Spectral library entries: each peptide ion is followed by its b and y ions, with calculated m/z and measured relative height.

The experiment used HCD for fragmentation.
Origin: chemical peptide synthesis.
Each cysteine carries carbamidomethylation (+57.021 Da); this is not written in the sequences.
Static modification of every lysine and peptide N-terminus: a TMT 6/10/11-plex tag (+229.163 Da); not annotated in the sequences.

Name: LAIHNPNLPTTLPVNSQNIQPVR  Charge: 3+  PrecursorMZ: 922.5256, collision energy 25
(175.1190 4.0) <y1>
(332.7208 4.0) <b4²⁺>
(343.2543 2.0) <b1>
(371.2401 13.0) <y3>
(389.7423 19.0) <b5²⁺>
(414.2914 2.0) <b2>
(438.2687 4.0) <b6²⁺>
(495.2901 53.0) <b7²⁺>
(499.2987 6.0) <y4>
(527.3754 6.0) <b3>
(551.8322 91.0) <b8²⁺>
(600.3585 4.0) <b9²⁺>
(612.3828 2.0) <y5>
(626.3439 20.0) <y11²⁺>
(650.8824 8.0) <b10²⁺>
(664.4344 13.0) <b4>
(682.8859 5.0) <y12²⁺>
(701.4062 14.0) <b11²⁺>
(726.4257 5.0) <y6>
(733.4097 1.0) <y13²⁺>
(757.9482 26.0) <b12²⁺>
(778.4773 32.0) <b5>
(806.4746 2.0) <b13²⁺>
(832.4600 19.0) <y15²⁺>
(854.4843 9.0) <y7>
(856.0089 2.0) <b14²⁺>
(889.0020 4.0) <y16²⁺>
(941.5163 6.0) <y8>
(956.5463 1.0) <b16²⁺>
(989.5730 7.0) <b7>
(994.5498 8.0) <y18²⁺>
(1020.5756 1.0) <b17²⁺>
(1051.5713 2.0) <y19²⁺>
(1055.5592 10.0) <y9>
(1077.5970 3.0) <b18²⁺>
(1102.6571 25.0) <b8>
(1134.1392 3.0) <b19²⁺>
(1154.6277 4.0) <y10>
(1198.1683 4.0) <b20²⁺>
(1251.6804 100.0) <y11>
(1296.2290 1.0) <b22²⁺>
(1364.7645 9.0) <y12>
(1465.8121 4.0) <y13>
(1514.8893 6.0) <b12>
(1566.8599 3.0) <y14>
(1663.9126 27.0) <y15>

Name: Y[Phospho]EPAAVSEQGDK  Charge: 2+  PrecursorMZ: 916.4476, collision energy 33
(376.2757 100.0) <y1>
(473.1999 32.0) <b1>
(491.3027 8.0) <y2>
(548.3242 22.0) <y3>
(602.2424 70.0) <b2>
(615.8300 2.0) <y10²⁺>
(676.3827 19.0) <y4>
(699.2952 4.0) <b3>
(770.3323 20.0) <b4>
(805.4253 8.0) <y5>
(841.3694 22.0) <b5>
(892.4573 37.0) <y6>
(940.4379 22.0) <b6>
(991.5258 13.0) <y7>
(1027.4698 2.0) <b7>
(1062.5629 11.0) <y8>
(1133.6000 2.0) <y9>
(1156.5125 4.0) <b8>
(1230.6527 25.0) <y10>
(1284.5710 4.0) <b9>
(1359.6953 5.0) <y11>
(1456.6195 7.0) <b11>

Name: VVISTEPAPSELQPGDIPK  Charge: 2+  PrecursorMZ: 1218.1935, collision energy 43
(329.2386 72.0) <b1>
(376.2757 24.0) <y1>
(428.3070 74.0) <b2>
(473.3285 100.0) <y2>
(541.3911 33.0) <b3>
(586.4125 19.0) <y3>
(628.4232 21.0) <b4>
(729.4708 11.0) <b5>
(758.4610 1.0) <y5>
(855.5137 16.0) <y6>
(858.5134 19.0) <b6>
(955.5662 3.0) <b7>
(1026.6033 5.0) <b8>

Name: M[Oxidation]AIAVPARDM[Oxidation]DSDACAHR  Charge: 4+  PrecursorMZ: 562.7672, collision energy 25
(175.1190 2.7) <y1>
(272.1265 1.4) <y4²⁺>
(307.6450 6.8) <y5²⁺>
(312.1779 1.4) <y2>
(383.2150 4.1) <y3>
(408.6745 2.7) <y7²⁺>
(448.2427 6.8) <b2>
(506.5455 23.0) <y13³⁺>
(539.5683 2.7) <y14³⁺>
(543.2456 6.8) <y4>
(561.3268 9.5) <b3>
(614.2827 4.1) <y5>
(632.3639 44.6) <b4>
(710.7883 1.4) <y12²⁺>
(716.8599 2.7) <b11²⁺>
(729.3097 2.7) <y6>
(731.4323 12.2) <b5>
(759.3146 100.0) <y13²⁺>
(808.8488 6.8) <y14²⁺>
(817.8894 8.1) <b13²⁺>
(844.3674 13.5) <y15²⁺>
(853.4080 4.1) <b14²⁺>

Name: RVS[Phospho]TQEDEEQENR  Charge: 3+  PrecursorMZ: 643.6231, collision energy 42
(175.1190 62.0) <y1>
(193.6393 59.0) <b1²⁺>
(243.1735 8.0) <b2²⁺>
(289.1619 100.0) <y2>
(326.6727 4.0) <b3²⁺>
(386.2713 19.0) <b1>
(418.2045 23.0) <y3>
(441.2258 6.0) <b5²⁺>
(485.3397 10.0) <b2>
(546.2631 53.0) <y4>
(563.2606 13.0) <b7²⁺>
(627.7819 7.0) <b8²⁺>
(652.3381 16.0) <b3>
(675.3057 42.0) <y5>
(692.3032 5.0) <b9²⁺>
(804.3483 56.0) <y6>
(919.3752 35.0) <y7>
(1048.4177 22.0) <y8>
(1176.4763 3.0) <y9>
(1277.5240 5.0) <y10>

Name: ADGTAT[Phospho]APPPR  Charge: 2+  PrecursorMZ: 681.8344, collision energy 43
(175.1190 63.0) <y1>
(272.1717 20.0) <y2>
(301.2073 30.0) <b1>
(369.2245 37.0) <y3>
(416.2343 78.0) <b2>
(466.2773 100.0) <y4>
(473.2557 20.0) <b3>
(537.3143 36.0) <y5>
(574.3034 26.0) <b4>
(645.3405 17.0) <b5>

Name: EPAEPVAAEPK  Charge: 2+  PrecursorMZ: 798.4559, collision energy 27
(359.2128 85.0) <b1>
(376.2757 3.0) <y1>
(456.2656 2.0) <b2>
(470.7869 4.0) <y7²⁺>
(473.3285 100.0) <y2>
(527.3027 8.0) <b3>
(535.3082 1.0) <y8²⁺>
(602.3711 12.0) <y3>
(619.3531 23.0) <y10²⁺>
(656.3453 56.0) <b4>
(673.4082 10.0) <y4>
(744.4453 13.0) <y5>
(753.3980 2.0) <b5>
(843.5137 3.0) <y6>
(852.4664 9.0) <b6>
(923.5035 6.0) <b7>
(940.5665 43.0) <y7>
(994.5406 7.0) <b8>
(1069.6091 3.0) <y8>
(1123.5833 35.0) <b9>
(1140.6462 1.0) <y9>
(1237.6990 38.0) <y10>

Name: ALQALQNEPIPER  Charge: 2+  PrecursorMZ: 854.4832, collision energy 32
(175.1190 46.0) <y1>
(301.2073 69.0) <b1>
(304.1616 2.0) <y2>
(401.2143 53.0) <y3>
(414.2914 52.0) <b2>
(542.3500 59.0) <b3>
(611.3511 100.0) <y5>
(613.3871 54.0) <b4>
(726.4711 43.0) <b5>
(740.3937 9.0) <y6>
(968.5726 22.0) <b7>
(982.4952 22.0) <y8>
(1095.5793 26.0) <y9>
(1097.6152 57.0) <b8>
(1166.6165 36.0) <y10>
(1194.6680 8.0) <b9>
(1294.6750 31.0) <y11>
(1307.7521 23.0) <b10>
(1407.7590 31.0) <y12>
(1533.8474 11.0) <b12>

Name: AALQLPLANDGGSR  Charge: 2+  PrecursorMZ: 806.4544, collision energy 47
(175.1190 27.0) <y1>
(262.1510 3.0) <y2>
(301.2073 76.0) <b1>
(319.1725 3.0) <y3>
(372.2444 93.0) <b2>
(376.1939 100.0) <y4>
(485.3285 52.0) <b3>
(491.2209 5.0) <y5>
(605.2638 2.0) <y6>
(613.3871 48.0) <b4>
(676.3009 3.0) <y7>
(726.4711 10.0) <b5>
(789.3849 1.0) <y8>
(886.4377 7.0) <y9>
(999.5218 1.0) <y10>